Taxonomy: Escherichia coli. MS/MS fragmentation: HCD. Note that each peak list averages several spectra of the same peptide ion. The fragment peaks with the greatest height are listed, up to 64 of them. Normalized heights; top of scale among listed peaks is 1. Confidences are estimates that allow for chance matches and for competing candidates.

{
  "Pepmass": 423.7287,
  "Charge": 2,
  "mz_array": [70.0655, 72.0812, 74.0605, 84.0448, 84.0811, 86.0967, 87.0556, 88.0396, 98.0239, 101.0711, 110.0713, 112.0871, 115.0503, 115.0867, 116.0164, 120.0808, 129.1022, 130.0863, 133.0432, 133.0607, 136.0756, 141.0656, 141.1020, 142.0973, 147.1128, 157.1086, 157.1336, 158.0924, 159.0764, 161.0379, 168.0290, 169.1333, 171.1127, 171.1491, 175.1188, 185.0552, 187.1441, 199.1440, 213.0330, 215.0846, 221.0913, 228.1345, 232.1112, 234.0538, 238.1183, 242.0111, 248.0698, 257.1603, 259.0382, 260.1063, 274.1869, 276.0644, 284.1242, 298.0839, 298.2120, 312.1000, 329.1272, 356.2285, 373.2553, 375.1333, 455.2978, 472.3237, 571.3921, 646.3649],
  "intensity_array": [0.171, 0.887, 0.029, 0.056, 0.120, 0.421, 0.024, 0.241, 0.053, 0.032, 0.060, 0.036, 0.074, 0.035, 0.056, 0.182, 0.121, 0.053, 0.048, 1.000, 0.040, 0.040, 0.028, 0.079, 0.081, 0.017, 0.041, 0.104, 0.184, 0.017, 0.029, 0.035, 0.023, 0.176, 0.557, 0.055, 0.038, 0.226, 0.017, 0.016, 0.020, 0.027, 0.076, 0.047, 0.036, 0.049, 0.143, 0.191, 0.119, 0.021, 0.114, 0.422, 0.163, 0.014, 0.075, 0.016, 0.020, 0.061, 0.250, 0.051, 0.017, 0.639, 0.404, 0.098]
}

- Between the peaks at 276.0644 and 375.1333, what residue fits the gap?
  The gap comes to 99.0689. The residue that fits is valine (V), residue mass 99.0684.

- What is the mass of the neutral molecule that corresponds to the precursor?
  845.443 Da, where the mass equals 2 times (m/z − 1.00728).

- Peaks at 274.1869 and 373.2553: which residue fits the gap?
  The gap equals 99.0684 and corresponds to valine (V), which has a residue mass of 99.0684.

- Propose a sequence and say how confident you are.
  DC[Carbamidomethyl]VVVVR
Confidence in the match: 99%
Other possibilities: n/a

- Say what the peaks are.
  175.1188 y1; 274.1869 y2; 373.2553 y3; 472.3237 y4; 571.3921 y5; 276.0644 b2; 375.1333 b3; 157.1086 y1-H2O; 158.0924 y1-NH3; 257.1603 y2-NH3; 356.2285 y3-NH3; 455.2978 y4-NH3; 88.0396 a1; 248.0698 a2; 171.1491 VV-CO internal; 199.1440 VV internal; 232.1112 C[Carbamidomethyl]V-CO internal; 260.1063 C[Carbamidomethyl]V internal; 298.2120 VVV internal; 72.0812 Imm-V; 112.0871 Imm-R-NH3; 133.0432 Imm-C(cam)

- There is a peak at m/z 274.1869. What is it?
  Identity of m/z 274.1869: y2 - the last 2 residues (VR), charge 1+.

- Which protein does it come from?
  Phosphogluconate dehydratase (edd, P0ADF6), residues 469 to 475.

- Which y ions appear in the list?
  y1, y2, y3, y4 and y5.

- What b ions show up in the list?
  b2 and b3.